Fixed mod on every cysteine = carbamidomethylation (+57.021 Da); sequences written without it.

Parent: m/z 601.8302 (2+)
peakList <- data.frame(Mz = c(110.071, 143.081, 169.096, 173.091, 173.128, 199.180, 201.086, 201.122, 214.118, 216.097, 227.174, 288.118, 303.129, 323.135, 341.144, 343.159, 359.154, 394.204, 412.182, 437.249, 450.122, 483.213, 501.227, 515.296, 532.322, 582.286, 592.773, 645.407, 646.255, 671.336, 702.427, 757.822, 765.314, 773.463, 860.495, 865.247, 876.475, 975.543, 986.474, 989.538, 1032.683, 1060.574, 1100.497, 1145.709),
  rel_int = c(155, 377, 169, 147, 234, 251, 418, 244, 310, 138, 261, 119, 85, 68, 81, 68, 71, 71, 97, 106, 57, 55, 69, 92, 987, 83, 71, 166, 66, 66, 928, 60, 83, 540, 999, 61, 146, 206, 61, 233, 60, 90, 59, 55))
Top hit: AAAESAGLPLFR [99%]
Modified residues: none
Elemental formula: C54H87N15O16
From protein: Enolase (eno, A0R3B8)
Taxon: Mycolicibacterium smegmatis
Measured neutral mass: 1201.646 Da
What each peak is: b2+ = 143.081 | AE-CO internal = 173.091 | AE internal = 201.086 | b3+ = 214.118 | SAG internal = 216.097 | AES internal = 288.118 | b4+ = 343.159 | AAES internal = 359.154 | b5-H2O+ = 412.182 | b6-H2O+ = 483.213 | b6+ = 501.227 | y4-NH3+ = 515.296 | y4+ = 532.322 | y5+ = 645.407 | b8+ = 671.336 | y6+ = 702.427 | y7+ = 773.463 | y8+ = 860.495 | y9+ = 989.538 | y10+ = 1060.574

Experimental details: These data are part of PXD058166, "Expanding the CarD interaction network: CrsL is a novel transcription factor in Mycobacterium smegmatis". Sample source (organism): Mycolicibacterium smegmatis. Enzymatic digestion was performed using trypsin. Spectra from Orbitrap Fusion Lumos, fragmentation method HCD.